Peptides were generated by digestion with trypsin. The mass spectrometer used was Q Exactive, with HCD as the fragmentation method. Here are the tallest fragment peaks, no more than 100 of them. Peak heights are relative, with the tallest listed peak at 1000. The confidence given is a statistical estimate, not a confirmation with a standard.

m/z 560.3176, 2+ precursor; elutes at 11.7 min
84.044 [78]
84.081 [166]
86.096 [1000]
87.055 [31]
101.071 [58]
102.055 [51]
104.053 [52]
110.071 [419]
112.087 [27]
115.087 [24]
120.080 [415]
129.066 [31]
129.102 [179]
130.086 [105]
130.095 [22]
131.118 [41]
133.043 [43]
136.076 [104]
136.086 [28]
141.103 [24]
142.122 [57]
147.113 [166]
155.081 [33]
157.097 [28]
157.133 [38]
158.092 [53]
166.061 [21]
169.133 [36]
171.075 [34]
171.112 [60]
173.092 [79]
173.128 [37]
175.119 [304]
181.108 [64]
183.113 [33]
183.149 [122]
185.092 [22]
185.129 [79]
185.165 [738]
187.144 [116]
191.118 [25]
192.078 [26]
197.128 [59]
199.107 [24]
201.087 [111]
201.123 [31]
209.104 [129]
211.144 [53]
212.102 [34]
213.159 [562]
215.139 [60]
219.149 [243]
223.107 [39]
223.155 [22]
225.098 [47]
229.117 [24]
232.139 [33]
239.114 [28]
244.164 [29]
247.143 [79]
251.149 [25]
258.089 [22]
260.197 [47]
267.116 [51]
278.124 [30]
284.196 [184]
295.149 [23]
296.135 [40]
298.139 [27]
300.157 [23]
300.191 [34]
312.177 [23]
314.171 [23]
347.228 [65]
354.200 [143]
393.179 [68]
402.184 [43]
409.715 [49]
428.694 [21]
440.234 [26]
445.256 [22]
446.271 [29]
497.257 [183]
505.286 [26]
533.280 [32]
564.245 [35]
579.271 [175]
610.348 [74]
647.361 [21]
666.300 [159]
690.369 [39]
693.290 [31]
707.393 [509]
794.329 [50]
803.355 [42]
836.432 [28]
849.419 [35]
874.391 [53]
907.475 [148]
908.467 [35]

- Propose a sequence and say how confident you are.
  #1 VIAEPLGGAHR - almost certain, 99%

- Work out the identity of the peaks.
  175.119 y(1) +R, 312.177 y(2) +H, 440.234 y(4) +GA, 497.257 y(5) +G, 707.393 y(7) +PL, 354.200 y(7)²⁺, 836.432 y(8) +E, 907.475 y(9) +A, 213.159 b(2) +VI, 284.196 b(3) +A, 158.092 y(1)-NH3, 295.149 y(2)-NH3, 690.369 y(7)-NH3, 409.715 y(8)-H2O²⁺, 185.165 a(2), 101.071 internal GA-CO, 129.066 internal GA, 157.133 internal IA-CO, 171.112 internal LG, 173.092 internal AE-CO, 181.108 internal AH-CO, 183.149 internal PL-CO, 185.129 internal IA, 201.087 internal AE, 209.104 internal AH, 211.144 internal PL, 298.139 internal AEP, 314.171 internal IAE, 533.280 internal PLGGAH, 84.044 Imm-E-H2O, 86.096 Imm-L/I, 102.055 Imm-E, 110.071 Imm-H, 112.087 Imm-R-NH3

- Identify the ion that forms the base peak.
  For m/z 86.096, the assignment is Imm-L/I: the immonium ion of leucine or isoleucine.

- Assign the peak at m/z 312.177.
  Peak m/z 312.177 -> y(2): the last 2 residues (HR), charge 1+.